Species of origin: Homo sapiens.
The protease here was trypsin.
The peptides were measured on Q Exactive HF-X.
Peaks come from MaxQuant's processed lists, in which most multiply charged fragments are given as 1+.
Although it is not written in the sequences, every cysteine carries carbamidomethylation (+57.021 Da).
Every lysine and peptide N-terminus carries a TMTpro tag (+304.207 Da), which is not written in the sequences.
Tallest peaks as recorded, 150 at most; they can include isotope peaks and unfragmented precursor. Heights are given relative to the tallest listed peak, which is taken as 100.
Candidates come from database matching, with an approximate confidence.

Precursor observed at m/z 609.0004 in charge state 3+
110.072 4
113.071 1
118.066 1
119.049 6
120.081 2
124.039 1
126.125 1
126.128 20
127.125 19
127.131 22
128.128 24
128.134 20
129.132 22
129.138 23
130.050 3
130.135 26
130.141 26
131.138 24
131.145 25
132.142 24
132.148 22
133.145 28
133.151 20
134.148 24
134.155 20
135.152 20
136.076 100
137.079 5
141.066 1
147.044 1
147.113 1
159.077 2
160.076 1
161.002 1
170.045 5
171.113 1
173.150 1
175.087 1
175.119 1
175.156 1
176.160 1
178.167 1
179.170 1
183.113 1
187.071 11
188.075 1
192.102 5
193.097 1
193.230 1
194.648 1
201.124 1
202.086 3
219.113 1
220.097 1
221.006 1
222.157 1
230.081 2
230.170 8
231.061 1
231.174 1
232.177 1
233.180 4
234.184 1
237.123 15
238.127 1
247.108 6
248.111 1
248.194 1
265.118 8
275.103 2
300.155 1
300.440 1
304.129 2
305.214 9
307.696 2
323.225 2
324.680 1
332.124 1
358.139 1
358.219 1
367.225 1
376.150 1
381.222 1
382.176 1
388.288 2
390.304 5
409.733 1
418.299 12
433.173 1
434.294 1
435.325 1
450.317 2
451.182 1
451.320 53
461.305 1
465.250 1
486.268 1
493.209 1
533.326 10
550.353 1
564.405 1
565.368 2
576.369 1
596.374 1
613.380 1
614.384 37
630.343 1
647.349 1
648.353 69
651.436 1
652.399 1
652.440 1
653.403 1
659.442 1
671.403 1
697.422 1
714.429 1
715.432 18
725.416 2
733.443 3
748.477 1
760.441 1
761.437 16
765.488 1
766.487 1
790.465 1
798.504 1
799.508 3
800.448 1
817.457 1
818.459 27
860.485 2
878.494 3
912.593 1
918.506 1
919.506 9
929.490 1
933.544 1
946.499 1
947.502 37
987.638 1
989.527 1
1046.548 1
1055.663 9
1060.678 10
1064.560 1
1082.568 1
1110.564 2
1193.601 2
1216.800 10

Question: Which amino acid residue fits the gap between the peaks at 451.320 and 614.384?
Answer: A residue mass of 163.063, that of tyrosine (Y), matches the observed gap of 163.064.

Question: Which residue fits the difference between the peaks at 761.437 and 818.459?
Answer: Here the gap is 57.022, a match for glycine (G) with its residue mass of 57.021.

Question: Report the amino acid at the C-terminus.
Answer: Lysine, symbol K.

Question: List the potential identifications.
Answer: LDDIGEYTYK
Match confidence: high, 99%

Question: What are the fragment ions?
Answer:
reporter ion 126.125
reporter ion 126.128
reporter ion 127.125
reporter ion 127.131
reporter ion 128.128
reporter ion 128.134
reporter ion 129.132
reporter ion 129.138
reporter ion 130.135
reporter ion 130.141
reporter ion 131.138
reporter ion 131.145
reporter ion 132.142
reporter ion 132.148
reporter ion 133.145
reporter ion 133.151
reporter ion 134.148
reporter ion 134.155
reporter ion 135.152
immonium Y 136.076
immonium Y iso1 137.079
internal-GE-CO 159.077
internal-IG 171.113
internal-GE 187.071
internal-GE iso1 188.075
internal-DD 231.061
internal-YT-CO 237.123
internal-YT-CO iso1 238.127
internal-YT-H2O 247.108
internal-YT-H2O iso1 248.111
internal-YT 265.118
internal-IGE 300.155
tag ion 305.214
y2^2 307.696
y3^2 358.219
a1 390.304
b1 418.299
y1-NH3 434.294
internal-GEYT 451.182
y1 451.320
b2 533.326
y2-H2O 596.374
y2 614.384
b3-H2O 630.343
b3 648.353
y3-H2O 697.422
y3 715.432
a4 733.443
b4 761.437
a5 790.465
b5-H2O 800.448
b5 818.459
y4-H2O 860.485
y4 878.494
a6 919.506
b6-H2O 929.490
b6 947.502
y5-H2O 989.527
y6-H2O 1046.548
y6 1064.560
a7 1082.568
b7 1110.564
b8-H2O 1193.601

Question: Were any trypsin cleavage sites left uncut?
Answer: The peptide contains none.